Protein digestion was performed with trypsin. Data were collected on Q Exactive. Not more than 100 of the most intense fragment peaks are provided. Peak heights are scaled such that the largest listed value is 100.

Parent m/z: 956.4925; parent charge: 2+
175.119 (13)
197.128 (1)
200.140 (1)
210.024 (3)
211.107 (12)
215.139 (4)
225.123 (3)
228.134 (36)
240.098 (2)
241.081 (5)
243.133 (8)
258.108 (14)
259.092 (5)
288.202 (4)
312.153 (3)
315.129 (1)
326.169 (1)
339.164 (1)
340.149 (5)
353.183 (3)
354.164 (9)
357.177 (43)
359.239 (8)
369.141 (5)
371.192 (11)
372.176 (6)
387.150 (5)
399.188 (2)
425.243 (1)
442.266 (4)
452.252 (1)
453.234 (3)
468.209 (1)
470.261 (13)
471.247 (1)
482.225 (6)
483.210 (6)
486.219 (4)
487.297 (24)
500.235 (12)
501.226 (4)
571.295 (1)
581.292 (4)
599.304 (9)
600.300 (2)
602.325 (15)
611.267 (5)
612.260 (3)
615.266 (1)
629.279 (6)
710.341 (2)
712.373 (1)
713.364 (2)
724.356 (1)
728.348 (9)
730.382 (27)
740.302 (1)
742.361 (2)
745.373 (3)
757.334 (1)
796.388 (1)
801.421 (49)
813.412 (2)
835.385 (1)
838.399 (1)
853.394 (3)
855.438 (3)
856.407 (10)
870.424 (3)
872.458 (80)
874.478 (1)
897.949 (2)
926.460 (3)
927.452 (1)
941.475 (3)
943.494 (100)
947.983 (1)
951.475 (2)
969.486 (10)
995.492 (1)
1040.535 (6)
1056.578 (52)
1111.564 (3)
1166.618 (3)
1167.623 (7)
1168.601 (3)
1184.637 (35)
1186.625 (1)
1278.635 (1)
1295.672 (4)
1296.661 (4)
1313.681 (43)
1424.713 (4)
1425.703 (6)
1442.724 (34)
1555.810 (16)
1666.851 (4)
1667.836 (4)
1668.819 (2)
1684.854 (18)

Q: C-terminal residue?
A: R = arginine.

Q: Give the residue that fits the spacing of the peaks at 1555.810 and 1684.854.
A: The gap comes to 129.044. The residue that fits is glutamate (E), residue mass 129.043.

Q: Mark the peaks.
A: 943.49 (y9); 872.46 (y8); 1056.58 (y10); 801.42 (y7); 1313.68 (y12); 357.18 (b3); 228.13 (b2); 1184.64 (y11); 1442.72 (y13); 730.38 (y6); 487.30 (y4); 1684.85 (y15); 1555.81 (y14); 602.33 (y5); 258.11 (internal-QE); 470.26 (b4); 175.12 (y1); 500.24 (internal-QELE); 211.11 (b2-NH3); 371.19 (internal-QEL); 856.41 (b7); 969.49 (b8); 728.35 (b6); 599.30 (b5); 354.16 (internal-ELE-H2O); 359.24 (y3); 243.13 (internal-EL); 372.18 (internal-ELE); 1040.54 (b9); 369.14 (internal-EEQ-H2O); 259.09 (internal-EE); 241.08 (internal-EE-H2O); 340.15 (b3-NH3); 387.15 (internal-EEQ); 1296.66 (y12-NH3); 1667.84 (y15-NH3); 288.20 (y2); 1295.67 (y12-H2O); 581.29 (b5-H2O); 442.27 (a4); 215.14 (internal-EL-CO); 1424.71 (y13-H2O); 1666.85 (y15-H2O); 1111.56 (b10); 453.23 (b4-NH3); 353.18 (internal-QEL-H2O); 855.44 (y8-NH3); 1166.62 (y11-H2O); 225.12 (internal-EL-H2O); 926.46 (y9-NH3); 240.10 (internal-QE-H2O); 951.48 (b8-H2O); 710.34 (b6-H2O); 897.95 (y16-H2O^2); 713.36 (y6-NH3); 315.13 (internal-AQD); 339.16 (b3-H2O); 712.37 (y6-H2O); 838.40 (b7-H2O); 947.98 (p-NH3^2); 200.14 (a2); 452.25 (b4-H2O)

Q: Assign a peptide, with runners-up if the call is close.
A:
* VQELEEQLAAAQDQALR, very strong

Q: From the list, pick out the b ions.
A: b2, b3, b4, b5, b6, b7, b8, b9 and b10.

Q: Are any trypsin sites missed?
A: There are none.

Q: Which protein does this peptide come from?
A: Protein GrpE (grpE, Q9HV42), residues 27 to 43.